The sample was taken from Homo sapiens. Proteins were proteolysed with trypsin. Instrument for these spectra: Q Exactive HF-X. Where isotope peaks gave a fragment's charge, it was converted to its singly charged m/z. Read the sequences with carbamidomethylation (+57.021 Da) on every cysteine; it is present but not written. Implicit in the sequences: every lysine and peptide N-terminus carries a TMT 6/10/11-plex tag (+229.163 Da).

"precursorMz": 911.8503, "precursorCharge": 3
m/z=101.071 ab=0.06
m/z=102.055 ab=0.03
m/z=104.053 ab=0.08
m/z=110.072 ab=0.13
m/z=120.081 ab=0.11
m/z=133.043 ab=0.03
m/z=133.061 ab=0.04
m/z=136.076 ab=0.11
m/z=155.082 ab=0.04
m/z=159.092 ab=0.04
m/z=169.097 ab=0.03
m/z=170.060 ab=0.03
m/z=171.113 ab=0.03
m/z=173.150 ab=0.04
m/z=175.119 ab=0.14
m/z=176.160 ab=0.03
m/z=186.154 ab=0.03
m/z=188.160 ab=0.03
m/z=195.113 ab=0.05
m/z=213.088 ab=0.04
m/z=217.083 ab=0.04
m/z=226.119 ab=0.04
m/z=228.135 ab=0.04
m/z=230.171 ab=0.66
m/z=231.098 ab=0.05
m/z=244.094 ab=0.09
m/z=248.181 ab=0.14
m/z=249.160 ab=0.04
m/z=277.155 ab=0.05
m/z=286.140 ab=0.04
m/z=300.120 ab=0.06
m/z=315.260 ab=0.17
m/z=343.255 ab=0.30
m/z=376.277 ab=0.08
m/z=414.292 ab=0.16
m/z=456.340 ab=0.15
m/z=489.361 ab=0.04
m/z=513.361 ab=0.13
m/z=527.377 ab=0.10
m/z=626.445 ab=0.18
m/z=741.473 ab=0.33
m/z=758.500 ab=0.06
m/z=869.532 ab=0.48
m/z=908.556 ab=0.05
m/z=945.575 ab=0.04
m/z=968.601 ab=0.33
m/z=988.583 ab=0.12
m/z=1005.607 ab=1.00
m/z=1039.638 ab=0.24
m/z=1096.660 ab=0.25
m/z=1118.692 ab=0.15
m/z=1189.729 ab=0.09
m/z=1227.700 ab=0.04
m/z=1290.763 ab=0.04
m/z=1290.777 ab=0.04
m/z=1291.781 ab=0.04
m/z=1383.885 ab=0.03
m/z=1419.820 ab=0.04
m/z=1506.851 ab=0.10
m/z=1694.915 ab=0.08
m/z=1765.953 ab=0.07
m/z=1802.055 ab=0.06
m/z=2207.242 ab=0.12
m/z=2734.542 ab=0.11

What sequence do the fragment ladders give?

The precursor is at m/z 911.8503, its charge is 3+, and its neutral mass is 2732.529 Da.

Series: y; read from: C-terminus; start: water plus a proton (19.018):
y1 175.119: +156.101 = R
y(n) 908.556: +733.437 = a gap (residues unknown)
y(n) 1005.607: +97.051 = P
y(n) 1118.692: +113.085 = L/I
y(n) 1189.729: +71.037 = A
y(n) 1290.777: +101.048 = T
y(n) 1419.820: +129.043 = E
y(n) 1506.851: +87.031 = S
y(n) 1694.915: +188.064 = a gap that fits G + M, or S + T (order open)
y(n) 1765.953: +71.038 = A
Gap between the last y ion and the whole peptide (MH+): 967.58 = a gap (residues unknown)

b series, reading in from the N-terminus, initial value a proton (1.007):
b1 343.255: +342.248 = L/I with the terminal +229.16
b2 456.340: +113.085 = L/I
b3 513.361: +57.021 = G
b4 626.445: +113.084 = L/I
b5 741.473: +115.028 = D
b6 869.532: +128.059 = Q
b7 968.601: +99.069 = V
b8 1039.638: +71.037 = A
b9 1096.660: +57.022 = G
b10 1227.700: +131.040 = M

That gives LLGLDQVAGMSETALP{733.437}R; these steps do not settle the rest. L stands for leucine or isoleucine, which have the same mass.

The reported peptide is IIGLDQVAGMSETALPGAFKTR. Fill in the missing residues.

733.437 = GAFK[+229.1629]T (calculated 733.433)
Peptide mass: 2732.530 Da (calculated).

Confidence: 99%
Labelled peaks:
175.119,y1
908.556,y6
1005.607,y7
1118.692,y8
1189.729,y9
1290.777,y10
1419.820,y11
1506.851,y12
1694.915,y14
1765.953,y15
343.255,b1
456.340,b2
513.361,b3
626.445,b4
741.473,b5
869.532,b6
968.601,b7
1039.638,b8
1096.660,b9
1227.700,b10
988.583,y7-NH3
315.260,a1
155.082,PG internal
171.113,IG internal
213.088,ET-H2O internal
217.083,SE internal
226.119,PGA internal
228.135,QV internal
231.098,ET internal
244.094,DQ internal
286.140,GLD internal
101.071,immonium Q
102.055,immonium E
104.053,immonium M
120.081,immonium F
230.171,tag ion
1291.781,y10 isotope